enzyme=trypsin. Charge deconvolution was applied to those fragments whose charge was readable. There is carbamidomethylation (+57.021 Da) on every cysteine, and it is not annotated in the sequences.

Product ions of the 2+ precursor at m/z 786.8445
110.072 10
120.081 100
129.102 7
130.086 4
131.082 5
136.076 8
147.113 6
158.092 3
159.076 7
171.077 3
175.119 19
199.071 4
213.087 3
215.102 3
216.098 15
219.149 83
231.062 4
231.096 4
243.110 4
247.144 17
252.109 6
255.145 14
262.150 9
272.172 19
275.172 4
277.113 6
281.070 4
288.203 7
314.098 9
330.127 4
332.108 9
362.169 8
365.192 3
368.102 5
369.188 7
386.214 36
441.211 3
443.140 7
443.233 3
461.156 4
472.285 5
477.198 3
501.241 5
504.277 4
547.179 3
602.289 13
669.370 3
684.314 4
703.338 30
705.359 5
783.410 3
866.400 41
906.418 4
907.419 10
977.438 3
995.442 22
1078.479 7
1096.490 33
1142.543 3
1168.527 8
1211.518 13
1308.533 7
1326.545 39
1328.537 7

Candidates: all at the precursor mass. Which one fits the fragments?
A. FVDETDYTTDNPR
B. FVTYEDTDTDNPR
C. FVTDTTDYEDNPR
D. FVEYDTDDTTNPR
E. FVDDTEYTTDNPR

Answer: E

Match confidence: 0.99
Annotation:
ion	m/z
Imm-F	120.081
a2	219.149
y7	866.400
y11	1326.545
y3	386.214
y9	1096.490
y6	703.338
y8	995.442
y1	175.119
y2	272.172
b2	247.144
y2-NH3	255.145
y10	1211.518
y5	602.289
internal DDT-H2O	314.098
internal DDT	332.108
b3	362.169
Imm-Y	136.076
y3-NH3	369.188
y11-H2O	1308.533
y9-H2O	1078.479
y4	501.241
internal DD	231.062
internal VDD	330.127
internal TE	231.096
b4	477.198
internal TE-H2O	213.087
y1-NH3	158.092
internal VD	215.102
y8-H2O	977.438